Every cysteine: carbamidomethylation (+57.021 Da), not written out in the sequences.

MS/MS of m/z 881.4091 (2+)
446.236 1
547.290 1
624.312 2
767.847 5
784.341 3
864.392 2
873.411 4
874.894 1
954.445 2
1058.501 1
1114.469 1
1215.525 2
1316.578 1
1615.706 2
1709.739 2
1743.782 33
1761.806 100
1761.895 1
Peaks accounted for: y6 (624.312) | y7 +C (784.341) | y9 +VA (954.445) | y10 +C (1114.469) | y11 +T (1215.525) | y12 +T (1316.578) | y14^2 +FA (767.847) | b4 (446.236) | b5 +T (547.290) | b15 (1615.706) | p (1761.806)
Possible sequences:
* QVFATTCVACHGPEGK | 90%
Elemental formula: C74H116N22O24S2 | Intensity explained: 73% | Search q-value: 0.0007 | Measured neutral mass: 1760.804 Da

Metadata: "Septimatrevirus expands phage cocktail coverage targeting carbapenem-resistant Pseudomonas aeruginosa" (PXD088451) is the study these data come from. Proteins were digested with trypsin. The data come from timsTOF HT.